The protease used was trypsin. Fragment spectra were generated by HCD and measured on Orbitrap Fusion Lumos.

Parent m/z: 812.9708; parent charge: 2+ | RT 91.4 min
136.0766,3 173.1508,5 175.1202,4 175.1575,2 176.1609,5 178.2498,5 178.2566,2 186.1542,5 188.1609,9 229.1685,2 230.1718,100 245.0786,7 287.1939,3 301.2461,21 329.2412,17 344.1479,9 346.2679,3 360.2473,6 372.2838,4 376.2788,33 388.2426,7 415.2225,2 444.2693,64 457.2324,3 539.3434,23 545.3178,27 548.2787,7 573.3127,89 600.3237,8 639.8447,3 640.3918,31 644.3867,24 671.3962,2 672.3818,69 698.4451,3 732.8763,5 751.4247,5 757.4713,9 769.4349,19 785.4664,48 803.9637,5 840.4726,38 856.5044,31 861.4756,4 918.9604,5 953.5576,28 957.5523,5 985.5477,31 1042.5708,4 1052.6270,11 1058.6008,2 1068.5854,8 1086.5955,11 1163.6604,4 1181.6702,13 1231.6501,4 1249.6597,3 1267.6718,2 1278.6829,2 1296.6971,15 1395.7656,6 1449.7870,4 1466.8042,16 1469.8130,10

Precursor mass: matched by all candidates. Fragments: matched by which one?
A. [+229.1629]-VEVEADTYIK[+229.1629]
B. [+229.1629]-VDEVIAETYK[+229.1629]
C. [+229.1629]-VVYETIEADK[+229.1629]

The peptide is [+229.1629]-VDEVIAETYK[+229.1629] (B).

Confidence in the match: 0.99
What each peak is: {"230.1718": "intact tag", "573.3127": "b3", "672.3818": "b4", "444.2693": "b2", "785.4664": "b5", "840.4726": "y5", "376.2788": "y1", "856.5044": "b6", "985.5477": "b7", "640.3918": "y3", "953.5576": "y6", "545.3178": "a3", "644.3867": "a4", "539.3434": "y2", "301.2461": "a1", "769.4349": "y4", "329.2412": "b1", "1296.6971": "y9", "1181.6702": "y8", "1086.5955": "b8", "1052.6270": "y7", "344.1479": "DEV internal", "757.4713": "a5", "1068.5854": "b8-H2O", "245.0786": "DE internal", "957.5523": "a7", "803.9637": "prec-H2O²⁺", "751.4247": "y4-H2O", "1163.6604": "y8-H2O", "1231.6501": "b9-H2O", "639.8447": "y9-H2O²⁺", "136.0766": "imm. Y", "457.2324": "DEVI internal", "1249.6597": "b9", "1278.6829": "y9-H2O", "1058.6008": "a8", "415.2225": "IAET internal"}